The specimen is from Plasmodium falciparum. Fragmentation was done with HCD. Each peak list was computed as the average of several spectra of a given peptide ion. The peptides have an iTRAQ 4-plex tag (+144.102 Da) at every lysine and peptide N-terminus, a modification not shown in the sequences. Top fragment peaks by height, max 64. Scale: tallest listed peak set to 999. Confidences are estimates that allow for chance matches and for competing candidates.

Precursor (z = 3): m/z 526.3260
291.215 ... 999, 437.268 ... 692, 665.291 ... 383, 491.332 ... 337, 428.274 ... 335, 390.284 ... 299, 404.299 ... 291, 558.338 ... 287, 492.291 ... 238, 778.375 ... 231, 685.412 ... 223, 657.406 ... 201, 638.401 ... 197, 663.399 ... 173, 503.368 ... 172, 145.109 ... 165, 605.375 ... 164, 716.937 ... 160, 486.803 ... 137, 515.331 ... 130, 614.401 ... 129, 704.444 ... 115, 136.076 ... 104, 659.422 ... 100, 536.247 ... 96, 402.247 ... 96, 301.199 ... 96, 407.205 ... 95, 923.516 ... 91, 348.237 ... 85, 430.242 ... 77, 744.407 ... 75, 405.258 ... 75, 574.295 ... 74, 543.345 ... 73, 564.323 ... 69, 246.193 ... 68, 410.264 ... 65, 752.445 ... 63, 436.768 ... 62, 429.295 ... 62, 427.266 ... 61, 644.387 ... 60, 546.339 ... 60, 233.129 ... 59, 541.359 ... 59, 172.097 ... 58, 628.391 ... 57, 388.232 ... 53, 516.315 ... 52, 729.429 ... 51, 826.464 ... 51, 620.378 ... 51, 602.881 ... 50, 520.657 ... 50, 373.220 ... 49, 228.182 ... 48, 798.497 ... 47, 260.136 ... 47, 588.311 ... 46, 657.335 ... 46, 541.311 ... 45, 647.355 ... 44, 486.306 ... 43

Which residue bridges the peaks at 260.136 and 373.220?
The spacing of 113.084 matches leucine or isoleucine (L/I), whose residue mass is 113.084.

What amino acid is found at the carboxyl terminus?
Lysine (K)

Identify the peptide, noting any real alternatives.
DLLKDVLSNK (confidence 0.99)

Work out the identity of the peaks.
tag ion at 145.11, b1 at 260.14, y1 at 291.22, b2 at 373.22, y2-NH3 at 388.23, y2 at 405.26, b5(2+) at 437.27, b3 at 486.31, b6(2+) at 486.80, y3 at 492.29, b7(2+) at 543.35, y7(2+) at 546.34, y8(2+) at 602.88, y4 at 605.38, int(LLKD) at 614.40, y9(2+) at 659.42, y5 at 704.44

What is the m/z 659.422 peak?
m/z 659.422 is due to y9(2+), that is, the last 9 residues (LLKDVLSNK), charge 2+.